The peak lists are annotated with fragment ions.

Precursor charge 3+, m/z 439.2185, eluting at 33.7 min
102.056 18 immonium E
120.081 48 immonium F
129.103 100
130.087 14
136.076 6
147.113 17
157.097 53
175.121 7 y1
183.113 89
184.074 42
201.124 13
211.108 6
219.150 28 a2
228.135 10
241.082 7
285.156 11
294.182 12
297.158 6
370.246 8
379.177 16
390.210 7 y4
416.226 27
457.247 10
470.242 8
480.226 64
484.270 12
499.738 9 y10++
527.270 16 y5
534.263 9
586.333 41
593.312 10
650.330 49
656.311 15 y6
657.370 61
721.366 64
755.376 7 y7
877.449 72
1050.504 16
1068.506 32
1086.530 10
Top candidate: FVAGGEVEHASGR (90%)
PTMs: none | Formula: C56H86N18O19 | Monoisotopic mass: 1314.6317 Da | Matched intensity: 15% | Bonds covered: 6 of 12 | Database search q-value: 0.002 | Source protein: Kelch-like protein 32 (KLHL32, Q96NJ5) | Protein's organism: Homo sapiens

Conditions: Biological source: Homo sapiens. Conditions of this sample: extract: MHC class I immunoprecipitated peptides. No protease was used to prepare these peptides. The experiment used orbitrap as its mass spectrometer.